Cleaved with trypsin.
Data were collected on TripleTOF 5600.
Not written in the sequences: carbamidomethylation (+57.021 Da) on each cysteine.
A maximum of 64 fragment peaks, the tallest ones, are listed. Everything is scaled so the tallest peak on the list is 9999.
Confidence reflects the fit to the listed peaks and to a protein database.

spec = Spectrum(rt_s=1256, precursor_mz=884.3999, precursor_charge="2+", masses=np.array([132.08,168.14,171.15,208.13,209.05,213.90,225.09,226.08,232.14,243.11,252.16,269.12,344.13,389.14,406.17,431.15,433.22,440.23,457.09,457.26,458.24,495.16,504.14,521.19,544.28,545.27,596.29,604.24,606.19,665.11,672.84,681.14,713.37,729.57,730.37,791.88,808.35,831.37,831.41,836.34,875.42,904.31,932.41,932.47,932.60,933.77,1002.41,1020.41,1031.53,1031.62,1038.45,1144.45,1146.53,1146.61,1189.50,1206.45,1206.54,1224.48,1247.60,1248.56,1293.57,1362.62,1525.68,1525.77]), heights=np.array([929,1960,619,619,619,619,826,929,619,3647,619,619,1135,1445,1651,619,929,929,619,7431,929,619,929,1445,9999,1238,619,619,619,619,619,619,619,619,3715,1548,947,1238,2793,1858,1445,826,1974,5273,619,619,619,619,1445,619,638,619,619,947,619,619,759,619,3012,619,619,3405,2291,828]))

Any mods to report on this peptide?
The answer is no.

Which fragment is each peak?
232.14: y2
457.26: y4
544.28: y5
730.37: y6
831.41: y7
932.47: y8
1031.53: y9
1247.60: y11
1362.62: y12
1525.68: y13
243.11: b2
406.17: b3
521.19: b4
836.34: b7
1038.45: b9
440.23: y4-NH3
225.09: b2-H2O
226.08: b2-NH3
389.14: b3-NH3
604.24: b5-H2O
1020.41: b9-H2O
808.35: a7

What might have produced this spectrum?
NQYDTDVTTWSPQGR
Reliability: confident, 99%
Could also be: none